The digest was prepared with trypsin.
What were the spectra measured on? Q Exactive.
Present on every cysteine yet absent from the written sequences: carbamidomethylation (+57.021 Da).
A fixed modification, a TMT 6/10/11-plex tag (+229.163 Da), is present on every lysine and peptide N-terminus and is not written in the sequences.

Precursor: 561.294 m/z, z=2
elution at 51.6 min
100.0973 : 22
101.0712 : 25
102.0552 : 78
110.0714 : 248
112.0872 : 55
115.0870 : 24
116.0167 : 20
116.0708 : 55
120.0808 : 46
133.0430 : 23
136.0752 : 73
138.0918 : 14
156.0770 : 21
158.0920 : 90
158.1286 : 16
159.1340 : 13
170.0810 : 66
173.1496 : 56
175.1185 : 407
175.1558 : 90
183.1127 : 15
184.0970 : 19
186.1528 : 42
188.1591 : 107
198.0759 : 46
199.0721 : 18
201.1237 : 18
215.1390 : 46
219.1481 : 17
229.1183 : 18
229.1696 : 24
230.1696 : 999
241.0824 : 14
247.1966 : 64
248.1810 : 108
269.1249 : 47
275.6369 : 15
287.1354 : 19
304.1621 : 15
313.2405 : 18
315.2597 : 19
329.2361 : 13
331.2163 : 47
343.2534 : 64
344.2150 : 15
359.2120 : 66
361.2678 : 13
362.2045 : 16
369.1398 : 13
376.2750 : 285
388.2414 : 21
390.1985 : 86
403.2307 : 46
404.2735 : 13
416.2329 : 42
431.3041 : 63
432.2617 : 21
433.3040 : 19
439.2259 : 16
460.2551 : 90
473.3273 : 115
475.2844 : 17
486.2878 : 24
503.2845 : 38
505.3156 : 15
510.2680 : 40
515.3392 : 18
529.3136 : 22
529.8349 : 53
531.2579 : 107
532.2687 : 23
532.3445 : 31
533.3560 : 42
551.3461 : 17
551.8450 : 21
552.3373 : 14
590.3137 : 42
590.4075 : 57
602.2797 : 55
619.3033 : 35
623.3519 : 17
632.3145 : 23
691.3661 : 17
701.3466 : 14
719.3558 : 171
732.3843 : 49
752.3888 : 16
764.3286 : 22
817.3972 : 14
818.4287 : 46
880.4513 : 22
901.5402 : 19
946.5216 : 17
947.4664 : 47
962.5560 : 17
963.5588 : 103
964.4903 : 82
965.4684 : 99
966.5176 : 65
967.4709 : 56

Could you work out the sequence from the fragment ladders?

The precursor ion at m/z 561.294 carries charge 2+, so its neutral mass is 1120.573 Da.

Take water plus a proton (19.018) as the start and read the y series from the C-terminus:
y1 175.1185: +156.1007 = R
y2 304.1621: +129.0436 = E
y3 403.2307: +99.0686 = V
y4 532.2687: +129.0380 = E
y5 619.3033: +87.0346 = S
y6 732.3843: +113.0810 = L/I
Taking the last y ion from MH+ leaves 389.20 = C(+57.02) with the terminal +229.16

The b ladder begins at 1.007 (a proton) and is read from the N-terminus:
b1 390.1985: +389.1912 = C(+57.02) with the terminal +229.16
b2 503.2845: +113.0860 = L/I
b3 590.3137: +87.0292 = S
b4 719.3558: +129.0421 = E
b5 818.4287: +99.0729 = V
b6 947.4664: +129.0377 = E
The gap from the last b ion to the whole peptide (MH+, less water) is 156.10, which corresponds to R

The matching sequence is CISEVER, which has a calculated mass of 1120.575 Da. The steps do not tell L from I, so the letters chosen there are not shown by the ladders.

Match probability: 99%
Interpreted peaks: 175.1185 y1, 304.1621 y2, 403.2307 y3, 532.2687 y4, 619.3033 y5, 732.3843 y6, 390.1985 b1, 503.2845 b2, 590.3137 b3, 719.3558 b4, 818.4287 b5, 947.4664 b6, 158.0920 y1-NH3, 287.1354 y2-NH3, 602.2797 y5-NH3, 701.3466 b4-H2O, 362.2045 a1, 475.2844 a2, 691.3661 a4, 102.0552 imm E, 112.0872 imm R-NH3, 133.0430 imm C(cam), 230.1696 whole tag